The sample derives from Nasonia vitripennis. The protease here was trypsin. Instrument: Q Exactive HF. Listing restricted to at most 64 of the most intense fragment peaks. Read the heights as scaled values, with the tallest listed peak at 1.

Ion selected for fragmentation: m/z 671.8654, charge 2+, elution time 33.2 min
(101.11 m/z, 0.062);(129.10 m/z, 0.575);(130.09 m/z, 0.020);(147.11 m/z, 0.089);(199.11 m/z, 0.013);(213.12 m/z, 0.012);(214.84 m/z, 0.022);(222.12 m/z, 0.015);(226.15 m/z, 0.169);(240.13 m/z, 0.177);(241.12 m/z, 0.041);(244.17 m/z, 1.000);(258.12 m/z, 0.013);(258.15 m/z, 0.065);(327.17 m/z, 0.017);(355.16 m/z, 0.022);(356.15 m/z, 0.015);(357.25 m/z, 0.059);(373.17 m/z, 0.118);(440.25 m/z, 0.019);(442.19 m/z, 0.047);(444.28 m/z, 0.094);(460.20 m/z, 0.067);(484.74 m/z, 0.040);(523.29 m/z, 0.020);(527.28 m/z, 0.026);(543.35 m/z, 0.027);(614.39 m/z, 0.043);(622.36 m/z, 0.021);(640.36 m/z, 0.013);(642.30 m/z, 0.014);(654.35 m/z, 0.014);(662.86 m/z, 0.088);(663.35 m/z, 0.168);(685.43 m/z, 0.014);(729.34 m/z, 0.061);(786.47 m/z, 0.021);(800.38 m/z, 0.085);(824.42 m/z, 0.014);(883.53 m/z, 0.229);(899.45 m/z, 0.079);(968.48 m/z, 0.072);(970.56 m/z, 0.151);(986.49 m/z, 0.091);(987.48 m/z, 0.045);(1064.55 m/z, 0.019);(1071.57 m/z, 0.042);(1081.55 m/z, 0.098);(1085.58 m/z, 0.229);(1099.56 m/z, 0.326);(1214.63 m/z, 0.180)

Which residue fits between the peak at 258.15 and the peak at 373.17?
Taking the difference yields 115.02, in agreement with aspartate (D), residue mass 115.03.

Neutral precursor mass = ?
Applying (m/z − 1.00728) × 2 yields 1341.716 Da.

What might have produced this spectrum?
KEDSPTAAVSLPK
Estimated probability: 0.99

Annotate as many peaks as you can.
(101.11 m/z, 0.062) [a_1+];(129.10 m/z, 0.575) [y_1-H2O+];(130.09 m/z, 0.020) [y_1-NH3+];(147.11 m/z, 0.089) [y_1+];(199.11 m/z, 0.013) [internal PT];(213.12 m/z, 0.012) [none];(214.84 m/z, 0.022) [none];(222.12 m/z, 0.015) [none];(226.15 m/z, 0.169) [y_2-H2O+];(240.13 m/z, 0.177) [b_2-H2O+];(241.12 m/z, 0.041) [b_2-NH3+];(244.17 m/z, 1.000) [y_2+];(258.12 m/z, 0.013) [none];(258.15 m/z, 0.065) [b_2+];(327.17 m/z, 0.017) [none];(355.16 m/z, 0.022) [b_3-H2O+];(356.15 m/z, 0.015) [b_3-NH3+];(357.25 m/z, 0.059) [y_3+];(373.17 m/z, 0.118) [b_3+];(440.25 m/z, 0.019) [internal PTAAV];(442.19 m/z, 0.047) [b_4-H2O+];(444.28 m/z, 0.094) [y_4+];(460.20 m/z, 0.067) [b_4+];(484.74 m/z, 0.040) [b_10-H2O++];(523.29 m/z, 0.020) [none];(527.28 m/z, 0.026) [internal PTAAVS];(543.35 m/z, 0.027) [y_5+];(614.39 m/z, 0.043) [y_6+];(622.36 m/z, 0.021) [none];(640.36 m/z, 0.013) [none];(642.30 m/z, 0.014) [none];(654.35 m/z, 0.014) [none];(662.86 m/z, 0.088) [prec-H2O++];(663.35 m/z, 0.168) [prec-NH3++];(685.43 m/z, 0.014) [y_7+];(729.34 m/z, 0.061) [b_7+];(786.47 m/z, 0.021) [y_8+];(800.38 m/z, 0.085) [b_8+];(824.42 m/z, 0.014) [none];(883.53 m/z, 0.229) [y_9+];(899.45 m/z, 0.079) [b_9+];(968.48 m/z, 0.072) [b_10-H2O+];(970.56 m/z, 0.151) [y_10+];(986.49 m/z, 0.091) [b_10+];(987.48 m/z, 0.045) [none];(1064.55 m/z, 0.019) [none];(1071.57 m/z, 0.042) [a_11+];(1081.55 m/z, 0.098) [b_11-H2O+];(1085.58 m/z, 0.229) [y_11+];(1099.56 m/z, 0.326) [b_11+];(1214.63 m/z, 0.180) [y_12+]

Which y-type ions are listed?
y1, y2, y3, y4, y5, y6, y7, y8, y9, y10, y11 and y12.

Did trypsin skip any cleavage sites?
1 left uncut: after K1.

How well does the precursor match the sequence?
The expected m/z is 671.8643, making the error +1.7 ppm.

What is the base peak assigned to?
The peak at m/z 244.17 is assigned to y_2+, which represents the last 2 residues (PK), charge 1+.